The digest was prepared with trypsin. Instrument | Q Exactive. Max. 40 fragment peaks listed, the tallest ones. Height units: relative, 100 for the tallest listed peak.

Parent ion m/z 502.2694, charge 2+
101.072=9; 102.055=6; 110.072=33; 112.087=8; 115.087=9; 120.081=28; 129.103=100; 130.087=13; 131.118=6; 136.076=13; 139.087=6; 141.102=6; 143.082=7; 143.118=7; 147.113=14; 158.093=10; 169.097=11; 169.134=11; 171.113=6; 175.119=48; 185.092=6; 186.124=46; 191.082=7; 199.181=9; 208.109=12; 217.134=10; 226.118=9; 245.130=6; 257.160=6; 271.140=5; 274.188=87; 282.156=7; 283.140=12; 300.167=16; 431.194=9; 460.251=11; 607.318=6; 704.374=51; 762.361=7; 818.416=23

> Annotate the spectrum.
175.119 (y1 +R), 274.188 (y2 +V), 460.251 (y4 +AD), 607.318 (y5 +F), 704.374 (y6 +P), 818.416 (y7 +N), 186.124 (b2 +GK), 300.167 (b3 +N), 158.093 (y1-NH3), 257.160 (y2-NH3), 169.097 (b2-NH3), 282.156 (b3-H2O), 283.140 (b3-NH3), 217.134 (internal-PF-CO), 245.130 (internal-PF), 431.194 (internal-PFAD), 112.087 (immonium R-NH3), 120.081 (immonium F)

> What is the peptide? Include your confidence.
GKNPFADVR (99%)